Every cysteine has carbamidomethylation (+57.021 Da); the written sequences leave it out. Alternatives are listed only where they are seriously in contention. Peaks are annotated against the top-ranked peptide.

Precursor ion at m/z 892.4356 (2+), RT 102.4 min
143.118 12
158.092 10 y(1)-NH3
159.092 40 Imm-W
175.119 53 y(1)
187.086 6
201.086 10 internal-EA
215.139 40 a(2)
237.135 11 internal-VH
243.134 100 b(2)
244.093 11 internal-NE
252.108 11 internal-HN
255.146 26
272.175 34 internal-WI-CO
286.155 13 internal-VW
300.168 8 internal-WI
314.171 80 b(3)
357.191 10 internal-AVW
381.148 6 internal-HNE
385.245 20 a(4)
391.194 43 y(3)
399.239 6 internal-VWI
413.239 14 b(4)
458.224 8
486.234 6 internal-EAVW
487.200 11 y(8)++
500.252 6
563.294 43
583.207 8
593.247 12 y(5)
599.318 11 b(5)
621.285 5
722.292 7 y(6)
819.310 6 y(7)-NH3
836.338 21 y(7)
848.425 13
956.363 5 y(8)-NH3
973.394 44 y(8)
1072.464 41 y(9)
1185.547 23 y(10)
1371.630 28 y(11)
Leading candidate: LEAVWIVHNESDTDR
Probability: 99%
Close rivals: -
Mods: none; Elemental formula: C77H118N22O27; Calculated monoisotopic mass: 1782.8537 Da; Share of listed intensity explained: 85%; Cleavages seen: 11 of 14; From protein: Uncharacterized protein (CHLRE_01g012800v5, A8HPD5); Protein positions: 87-101; Organism: Chlamydomonas reinhardtii; Observed mass: 1782.857 Da; Residues the ladder does not order: L1-E2, S11-D12, T13-D14

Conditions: Source species: Chlamydomonas reinhardtii. The enzyme used for digestion was trypsin. Instrument: Q Exactive HF, HCD.